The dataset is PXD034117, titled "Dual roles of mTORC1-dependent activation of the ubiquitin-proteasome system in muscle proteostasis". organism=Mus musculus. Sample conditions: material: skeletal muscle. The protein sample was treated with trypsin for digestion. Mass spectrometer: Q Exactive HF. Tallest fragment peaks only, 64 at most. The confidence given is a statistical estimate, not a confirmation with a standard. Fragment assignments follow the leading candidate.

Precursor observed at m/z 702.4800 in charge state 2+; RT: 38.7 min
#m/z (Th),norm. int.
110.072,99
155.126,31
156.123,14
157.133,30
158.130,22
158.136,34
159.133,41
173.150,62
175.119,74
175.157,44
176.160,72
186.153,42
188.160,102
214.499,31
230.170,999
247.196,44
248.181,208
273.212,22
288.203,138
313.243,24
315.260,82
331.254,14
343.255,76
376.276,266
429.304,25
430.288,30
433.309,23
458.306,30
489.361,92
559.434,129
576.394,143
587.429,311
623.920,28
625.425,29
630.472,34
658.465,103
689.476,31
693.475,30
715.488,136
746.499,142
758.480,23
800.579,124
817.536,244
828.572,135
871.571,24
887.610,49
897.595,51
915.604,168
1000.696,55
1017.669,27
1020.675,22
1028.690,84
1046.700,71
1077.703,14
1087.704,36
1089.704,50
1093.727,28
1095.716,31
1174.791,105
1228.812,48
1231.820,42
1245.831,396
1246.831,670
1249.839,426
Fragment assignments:
376.276 y1 +K[TMT6plex]
489.361 y2 +L
576.394 y3 +S
689.476 y4 +L
746.499 y5 +G
817.536 y6 +A
587.429 b1 +[TMT6plex]-K[TMT6plex]
658.465 b2 +A
715.488 b3 +G
828.572 b4 +L
915.604 b5 +S
458.306 b5++
1028.690 b6 +L
897.595 b5-H2O
559.434 a1
630.472 a2
800.579 a4
887.610 a5
1000.696 a6
693.475 parent-H2O++
230.170 tag ion
Suggested sequence: [TMT6plex]-K[TMT6plex]AGLSLK[TMT6plex]
Probability correct: 0.90
Alternatives: none close
Precursor error: -1.8 ppm
From protein: 3-ketoacyl-CoA thiolase, mitochondrial (Acaa2, Q8BWT1)
Protein positions: 306-312
Organism: Mus musculus
Neutral mass: 1402.945 Da